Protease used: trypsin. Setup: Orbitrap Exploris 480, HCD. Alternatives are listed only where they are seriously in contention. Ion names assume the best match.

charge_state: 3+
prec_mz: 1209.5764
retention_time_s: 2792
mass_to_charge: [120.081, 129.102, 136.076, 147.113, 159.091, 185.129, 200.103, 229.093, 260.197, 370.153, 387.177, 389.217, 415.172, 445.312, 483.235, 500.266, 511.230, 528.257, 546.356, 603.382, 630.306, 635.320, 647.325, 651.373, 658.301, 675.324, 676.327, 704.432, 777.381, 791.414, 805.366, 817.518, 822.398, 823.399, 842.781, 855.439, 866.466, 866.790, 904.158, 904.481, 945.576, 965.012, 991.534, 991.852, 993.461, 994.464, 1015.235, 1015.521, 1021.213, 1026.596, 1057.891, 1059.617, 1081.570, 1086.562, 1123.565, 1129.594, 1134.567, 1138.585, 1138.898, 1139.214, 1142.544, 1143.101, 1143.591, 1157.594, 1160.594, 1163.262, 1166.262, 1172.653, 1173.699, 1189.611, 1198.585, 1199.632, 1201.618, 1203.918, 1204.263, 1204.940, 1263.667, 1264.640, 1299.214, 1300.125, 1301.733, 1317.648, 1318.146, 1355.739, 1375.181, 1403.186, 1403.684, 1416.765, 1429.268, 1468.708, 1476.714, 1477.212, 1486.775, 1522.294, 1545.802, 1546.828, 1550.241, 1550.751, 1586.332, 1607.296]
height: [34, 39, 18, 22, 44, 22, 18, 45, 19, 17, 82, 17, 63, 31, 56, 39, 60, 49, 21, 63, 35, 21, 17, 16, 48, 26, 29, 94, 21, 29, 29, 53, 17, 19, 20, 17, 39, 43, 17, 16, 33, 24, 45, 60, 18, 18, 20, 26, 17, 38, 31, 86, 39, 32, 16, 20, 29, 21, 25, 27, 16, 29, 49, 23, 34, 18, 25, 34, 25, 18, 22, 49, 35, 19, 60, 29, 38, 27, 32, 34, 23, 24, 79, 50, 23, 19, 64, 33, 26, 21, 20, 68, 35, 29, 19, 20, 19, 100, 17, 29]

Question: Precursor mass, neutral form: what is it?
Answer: (m/z − 1.00728) × 3 = 3625.707 Da.

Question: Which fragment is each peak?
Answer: y(1) +K (147.113), y(2) +L (260.197), y(4) +GK (445.312), y(5) +T (546.356), y(6) +G (603.382), y(7) +T (704.432), y(8) +L (817.518), y(9) +Q (945.576), y(10) +N (1059.617), y(12) +EL (1301.733), y(12)++ (651.373), y(13) +D (1416.765), y(14) +E (1545.802), y(23)++ (1317.648), y(25)++ +GN (1403.186), y(26)++ +F (1476.714), y(27)++ +F (1550.241), b(3) +GGN (229.093), b(4) +W (415.172), b(5) +L (528.257), b(6) +F (675.324), b(7) +F (822.398), b(9) +GN (993.461), b(14)++ (777.381), y(1)-H2O (129.102), b(5)-NH3 (511.230), b(6)-NH3 (658.301), b(7)-NH3 (805.366), a(4) (387.177), a(5) (500.266), precursor-NH3+++ (1203.918), internal PYK (389.217), internal PYKATD (676.327), imm. F (120.081), imm. Y (136.076), imm. W (159.091), b(9) 13C (994.464), precursor-NH3+++ 13C (1204.263)

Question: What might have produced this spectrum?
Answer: GGNWLFFGNPYKATDFCYEDELNQLTGTGKLK (secure, 99%)

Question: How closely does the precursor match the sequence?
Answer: theoretical_mz=1209.5802; error=-3.1 ppm.